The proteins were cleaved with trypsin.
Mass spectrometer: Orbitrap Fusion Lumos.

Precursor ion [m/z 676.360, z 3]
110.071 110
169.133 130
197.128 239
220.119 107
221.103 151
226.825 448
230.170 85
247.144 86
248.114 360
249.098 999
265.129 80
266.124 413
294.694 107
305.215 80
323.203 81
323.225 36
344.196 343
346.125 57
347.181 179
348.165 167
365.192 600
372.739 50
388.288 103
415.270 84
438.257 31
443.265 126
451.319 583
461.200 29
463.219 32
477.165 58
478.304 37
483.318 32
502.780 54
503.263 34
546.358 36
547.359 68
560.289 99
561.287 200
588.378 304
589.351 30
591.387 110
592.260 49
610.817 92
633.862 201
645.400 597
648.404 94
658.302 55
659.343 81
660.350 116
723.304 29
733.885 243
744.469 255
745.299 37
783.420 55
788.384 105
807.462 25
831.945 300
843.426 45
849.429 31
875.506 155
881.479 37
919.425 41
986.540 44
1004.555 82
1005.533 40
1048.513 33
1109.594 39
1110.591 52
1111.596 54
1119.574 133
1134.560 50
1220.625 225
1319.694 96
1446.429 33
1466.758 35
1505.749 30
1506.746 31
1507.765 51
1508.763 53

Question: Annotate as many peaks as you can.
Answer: 451.319 y1 +K(tmtpro), 588.378 y2 +H, 294.694 y2^2, 645.400 y3 +G, 323.203 y3^2, 744.469 y4 +V, 372.739 y4^2, 875.506 y5 +M, 438.257 y5^2, 1004.555 y6 +E, 502.780 y6^2, 1119.574 y7 +D, 560.289 y7^2, 1220.625 y8 +T, 610.817 y8^2, 1319.694 y9 +V, 660.350 y9^2, 1466.758 y10 +F, 733.885 y10^2, 783.420 y11^2 +V, 831.945 y12^2 +P, 881.479 y13^2 +V, 266.124 b2 +QH, 365.192 b3 +V, 986.540 y6-H2O, 248.114 b2-H2O, 249.098 b2-NH3, 347.181 b3-H2O, 348.165 b3-NH3, 503.263 b9-H2O^2, 1134.560 b10-H2O, 169.133 int. VP-CO, 197.128 int. VP, 247.144 int. VF, 344.196 int. PVF, 346.125 int. TDE, 443.265 int. VPVF, 463.219 int. FVTD, 477.165 int. TDEM, 659.343 int. PVFVTD, 110.071 immonium H, 305.215 intact tag

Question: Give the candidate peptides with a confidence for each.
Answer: QHVPVFVTDEMVGHK(tmtpro)
ID confidence: 99%

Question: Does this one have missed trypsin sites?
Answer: It has none.